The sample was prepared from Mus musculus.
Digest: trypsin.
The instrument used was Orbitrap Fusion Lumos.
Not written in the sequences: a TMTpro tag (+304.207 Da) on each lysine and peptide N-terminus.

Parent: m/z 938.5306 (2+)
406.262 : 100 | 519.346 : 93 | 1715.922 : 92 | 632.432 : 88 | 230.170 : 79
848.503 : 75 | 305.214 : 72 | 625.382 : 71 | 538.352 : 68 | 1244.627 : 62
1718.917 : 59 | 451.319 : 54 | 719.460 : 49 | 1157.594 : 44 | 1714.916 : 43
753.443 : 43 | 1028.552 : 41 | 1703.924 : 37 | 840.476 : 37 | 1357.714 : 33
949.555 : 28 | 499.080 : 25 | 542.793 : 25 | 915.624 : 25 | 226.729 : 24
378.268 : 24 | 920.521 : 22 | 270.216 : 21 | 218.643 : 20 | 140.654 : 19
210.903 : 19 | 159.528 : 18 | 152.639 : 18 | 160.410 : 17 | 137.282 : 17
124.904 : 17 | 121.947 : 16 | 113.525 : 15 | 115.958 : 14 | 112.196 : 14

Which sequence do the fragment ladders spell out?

A neutral mass of 1875.047 Da follows from the precursor at m/z 938.5306 with charge 2+.

The y series goes from the C-terminus, and its starting value is water plus a proton (19.018):
y1 451.319: +432.301 = K(+304.21)
y2 538.352: +87.033 = S
y3 625.382: +87.030 = S
y4 753.443: +128.061 = Q
y5 840.476: +87.033 = S
y7 1028.552: +188.076 = a gap that may be G + M, or S + T (this step gives no order)
y8 1157.594: +129.042 = E
y9 1244.627: +87.033 = S
y10 1357.714: +113.087 = L/I
From the final y ion to the whole peptide (MH+): 518.34 = a gap that may be L/I + T, after taking off the terminal +304.21 (this step gives no order)

The b series is read from the N-terminus and starts from a proton (1.007):
b1 406.262: +405.255 = T with the terminal +304.21
b2 519.346: +113.084 = L/I
b3 632.432: +113.086 = L/I
b4 719.460: +87.028 = S
b5 848.503: +129.043 = E
b6 949.555: +101.052 = T

From b 949.555, y 840.476 and the neutral mass: 87.03 = S

Answer: the peptide is TLLSETSSQSSK, with calculated mass 1875.045 Da. The mass differences alone cannot distinguish L from I.

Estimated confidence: very high, 99%
Annotation: 305.214 tag ion | 378.268 a1 | 406.262 b1 | 451.319 y1 | 519.346 b2 | 538.352 y2 | 625.382 y3 | 632.432 b3 | 719.460 b4 | 753.443 y4 | 840.476 y5 | 848.503 b5 | 949.555 b6 | 1028.552 y7 | 1157.594 y8 | 1244.627 y9 | 1357.714 y10